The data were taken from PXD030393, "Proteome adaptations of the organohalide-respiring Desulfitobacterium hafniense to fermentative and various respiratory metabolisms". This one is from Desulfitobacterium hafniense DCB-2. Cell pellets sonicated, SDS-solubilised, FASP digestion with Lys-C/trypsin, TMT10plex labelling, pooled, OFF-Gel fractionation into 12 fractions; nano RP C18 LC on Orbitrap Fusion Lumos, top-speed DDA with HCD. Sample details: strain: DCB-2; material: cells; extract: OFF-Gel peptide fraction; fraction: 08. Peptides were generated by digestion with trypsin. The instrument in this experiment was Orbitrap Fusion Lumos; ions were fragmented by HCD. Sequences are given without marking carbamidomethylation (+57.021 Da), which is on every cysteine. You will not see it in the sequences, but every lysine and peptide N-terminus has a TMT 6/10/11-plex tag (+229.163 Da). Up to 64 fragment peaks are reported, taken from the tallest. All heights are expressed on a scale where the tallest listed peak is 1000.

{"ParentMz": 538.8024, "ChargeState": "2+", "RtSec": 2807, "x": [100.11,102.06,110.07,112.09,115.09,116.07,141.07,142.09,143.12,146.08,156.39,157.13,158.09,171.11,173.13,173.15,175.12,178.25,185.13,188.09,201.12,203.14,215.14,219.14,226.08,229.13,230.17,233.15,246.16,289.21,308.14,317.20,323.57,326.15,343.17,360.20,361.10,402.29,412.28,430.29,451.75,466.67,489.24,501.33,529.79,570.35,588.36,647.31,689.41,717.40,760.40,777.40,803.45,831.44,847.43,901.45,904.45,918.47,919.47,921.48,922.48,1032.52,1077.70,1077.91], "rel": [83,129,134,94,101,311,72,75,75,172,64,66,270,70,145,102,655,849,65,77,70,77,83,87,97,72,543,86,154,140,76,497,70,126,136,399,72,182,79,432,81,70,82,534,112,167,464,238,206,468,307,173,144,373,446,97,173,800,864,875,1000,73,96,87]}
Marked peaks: imm. E 102.06; imm. R-NH3 112.09; y1-NH3 158.09; y1 175.12; y2-NH3 229.13; tag ion 230.17; y2 246.16; a1 289.21; b1 317.20; y3-NH3 343.17; y3 360.20; a2 402.29; b2-H2O 412.28; b2 430.29; y4 489.24; b3 501.33; p-H2O++ 529.79; b4-H2O 570.35; b4 588.36; y6 647.31; a5 689.41; b5 717.40; y7 760.40; a6 803.45; b6 831.44
Call: SIASENAR
Reliability: 0.99
Chemical formula: C41[13C]4H78N13[15N]O16; Monoisotopic mass: 1075.5825 Da; Precursor error: +7.2 ppm; Backbone bonds with an ion: 7 of 7; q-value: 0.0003; Neutral mass: 1075.590 Da; Specificity: one end was not made by the enzyme